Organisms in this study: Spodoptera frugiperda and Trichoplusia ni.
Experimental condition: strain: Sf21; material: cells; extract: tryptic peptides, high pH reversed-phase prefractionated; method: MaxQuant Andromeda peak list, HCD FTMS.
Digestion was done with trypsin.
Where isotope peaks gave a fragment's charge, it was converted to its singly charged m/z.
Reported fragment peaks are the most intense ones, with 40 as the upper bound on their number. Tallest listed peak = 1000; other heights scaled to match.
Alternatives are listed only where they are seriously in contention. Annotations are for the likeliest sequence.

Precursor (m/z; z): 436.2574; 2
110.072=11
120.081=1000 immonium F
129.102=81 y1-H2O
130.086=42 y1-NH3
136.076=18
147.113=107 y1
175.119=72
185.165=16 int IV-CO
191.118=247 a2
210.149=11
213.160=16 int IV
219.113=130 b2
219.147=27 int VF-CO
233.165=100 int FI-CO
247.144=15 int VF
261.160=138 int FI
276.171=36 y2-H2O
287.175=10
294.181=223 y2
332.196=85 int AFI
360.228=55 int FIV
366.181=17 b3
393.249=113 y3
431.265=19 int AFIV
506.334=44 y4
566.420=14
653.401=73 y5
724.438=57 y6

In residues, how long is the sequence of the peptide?
A total of 7 residues.

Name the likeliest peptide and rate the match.
FAFIVFK [99%]

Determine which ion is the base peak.
m/z 120.081 is labelled immonium F, which refers to the immonium ion of phenylalanine.

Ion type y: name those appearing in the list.
y1, y2, y3, y4, y5 and y6.